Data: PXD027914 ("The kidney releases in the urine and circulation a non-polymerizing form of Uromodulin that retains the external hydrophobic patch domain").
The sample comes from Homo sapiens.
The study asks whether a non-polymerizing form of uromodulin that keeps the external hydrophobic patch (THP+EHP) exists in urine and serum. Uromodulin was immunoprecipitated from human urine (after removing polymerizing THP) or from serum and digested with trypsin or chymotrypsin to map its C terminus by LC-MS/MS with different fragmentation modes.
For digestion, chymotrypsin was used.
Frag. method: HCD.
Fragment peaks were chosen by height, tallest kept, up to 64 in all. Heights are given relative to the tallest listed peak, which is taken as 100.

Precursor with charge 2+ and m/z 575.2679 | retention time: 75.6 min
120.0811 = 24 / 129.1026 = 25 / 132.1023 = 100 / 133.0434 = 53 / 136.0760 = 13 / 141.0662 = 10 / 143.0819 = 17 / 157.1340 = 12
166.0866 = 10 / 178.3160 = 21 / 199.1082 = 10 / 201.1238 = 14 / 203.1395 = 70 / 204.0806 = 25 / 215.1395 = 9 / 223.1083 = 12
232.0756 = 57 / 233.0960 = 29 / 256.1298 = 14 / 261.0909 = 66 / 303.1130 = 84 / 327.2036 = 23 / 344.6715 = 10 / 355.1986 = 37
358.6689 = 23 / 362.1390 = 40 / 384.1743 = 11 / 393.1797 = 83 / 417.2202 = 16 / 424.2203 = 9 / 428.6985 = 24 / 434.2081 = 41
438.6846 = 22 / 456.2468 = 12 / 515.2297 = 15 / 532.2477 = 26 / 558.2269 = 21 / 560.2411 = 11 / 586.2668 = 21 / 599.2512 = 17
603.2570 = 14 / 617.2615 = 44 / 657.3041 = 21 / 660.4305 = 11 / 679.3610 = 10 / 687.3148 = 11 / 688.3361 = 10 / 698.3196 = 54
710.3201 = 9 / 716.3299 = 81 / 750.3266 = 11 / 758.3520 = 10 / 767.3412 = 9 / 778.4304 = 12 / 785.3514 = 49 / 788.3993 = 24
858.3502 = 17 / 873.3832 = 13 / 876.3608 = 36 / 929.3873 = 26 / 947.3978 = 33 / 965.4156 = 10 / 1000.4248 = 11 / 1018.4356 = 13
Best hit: METPTGVC[Carbamidomethyl]AAL
Estimated probability: 98%
Mods: carbamidomethylation on C8; Mass error: +0.6 ppm; From protein: Monocyte differentiation antigen CD14 (CD14, P08571); Residues: 234-244; Species: Homo sapiens; Peptide ends: one end was not made by the enzyme
Peak annotations: 132.1023 [y1], 133.0434 [imm(C(cam))], 143.0819 [int(AA)], 199.1082 [int(TP)], 203.1395 [y2], 204.0806 [int(C[Carbamidomethyl]A-CO)], 232.0756 [int(C[Carbamidomethyl]A)], 233.0960 [a2], 256.1298 [int(PTG)], 261.0909 [b2], 303.1130 [int(C[Carbamidomethyl]AA)], 355.1986 [int(PTGV)], 362.1390 [b3], 434.2081 [y4], 515.2297 [int(PTGVC[Carbamidomethyl])], 532.2477 [a5], 560.2411 [b5], 586.2668 [int(PTGVC[Carbamidomethyl]A)], 599.2512 [b6-H2O], 617.2615 [b6], 688.3361 [a7], 698.3196 [b7-H2O], 716.3299 [b7], 788.3993 [y8], 858.3502 [b8-H2O], 876.3608 [b8], 929.3873 [b9-H2O], 947.3978 [b9], 1000.4248 [b10-H2O], 1018.4356 [b10]